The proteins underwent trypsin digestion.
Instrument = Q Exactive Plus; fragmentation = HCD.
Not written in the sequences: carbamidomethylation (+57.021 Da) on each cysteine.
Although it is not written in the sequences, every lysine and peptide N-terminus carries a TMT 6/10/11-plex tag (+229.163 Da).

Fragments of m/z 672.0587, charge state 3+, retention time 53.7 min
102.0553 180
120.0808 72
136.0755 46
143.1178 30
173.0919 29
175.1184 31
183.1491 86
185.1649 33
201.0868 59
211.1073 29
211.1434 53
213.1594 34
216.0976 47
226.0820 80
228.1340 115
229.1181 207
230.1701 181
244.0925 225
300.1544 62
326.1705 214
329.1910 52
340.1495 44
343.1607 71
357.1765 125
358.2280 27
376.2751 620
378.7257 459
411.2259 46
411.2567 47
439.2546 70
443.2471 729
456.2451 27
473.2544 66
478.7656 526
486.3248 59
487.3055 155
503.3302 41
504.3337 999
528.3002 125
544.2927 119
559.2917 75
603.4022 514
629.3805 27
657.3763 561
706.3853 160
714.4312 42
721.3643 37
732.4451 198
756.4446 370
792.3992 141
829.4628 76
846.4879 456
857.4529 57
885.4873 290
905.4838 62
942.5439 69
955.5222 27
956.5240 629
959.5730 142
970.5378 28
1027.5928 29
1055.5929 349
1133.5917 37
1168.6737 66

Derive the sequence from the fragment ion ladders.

Precursor record: m/z 672.0587 | charge 3+ | neutral mass 2013.154 Da.

y ions: C-terminus first, starting mass water plus a proton (19.018):
y1 376.2751: +357.2573 = K(+229.16)
y2 504.3337: +128.0586 = Q
y3 603.4022: +99.0685 = V
y4 732.4451: +129.0429 = E
y5 846.4879: +114.0428 = N
y6 959.5730: +113.0851 = L/I
Final y -> MH+: 1054.59 = residues not identified by this step

b-ion series, N-terminus onward, starting at 1.007 (a proton):
b1 358.2280: +357.2207 = Q with the terminal +229.16
b2 473.2544: +115.0264 = D
b3 544.2927: +71.0383 = A
b4 657.3763: +113.0836 = L/I
b5 756.4446: +99.0683 = V
b6 885.4873: +129.0427 = E
b7 956.5240: +71.0367 = A
b8 1055.5929: +99.0689 = V
b9 1168.6737: +113.0808 = L/I

QDALVEAVINEVQK is the matched peptide, and its calculated mass is 2013.151 Da. These steps cannot tell L from I.

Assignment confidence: 0.99
Matched peaks:
m/z 102.06: imm E
m/z 173.09: internal EA-CO
m/z 185.16: internal LV-CO
m/z 201.09: internal EA
m/z 211.11: internal VE-H2O
m/z 213.16: internal LV
m/z 216.10: internal NE-CO
m/z 226.08: internal NE-H2O
m/z 228.13: internal IN
m/z 229.12: internal VE
m/z 230.17: whole tag
m/z 244.09: internal NE
m/z 300.15: internal DAL
m/z 343.16: internal NEV
m/z 357.18: internal INE
m/z 358.23: b1+
m/z 376.28: y1+
m/z 456.25: internal VINE
m/z 473.25: b2+
m/z 486.32: y2-H2O+
m/z 487.31: y2-NH3+
m/z 504.33: y2+
m/z 544.29: b3+
m/z 603.40: y3+
m/z 629.38: a4+
m/z 657.38: b4+
m/z 714.43: y4-H2O+
m/z 732.45: y4+
m/z 756.44: b5+
m/z 829.46: y5-NH3+
m/z 846.49: y5+
m/z 885.49: b6+
m/z 942.54: y6-NH3+
m/z 956.52: b7+
m/z 959.57: y6+
m/z 1027.59: a8+
m/z 1055.59: b8+
m/z 1168.67: b9+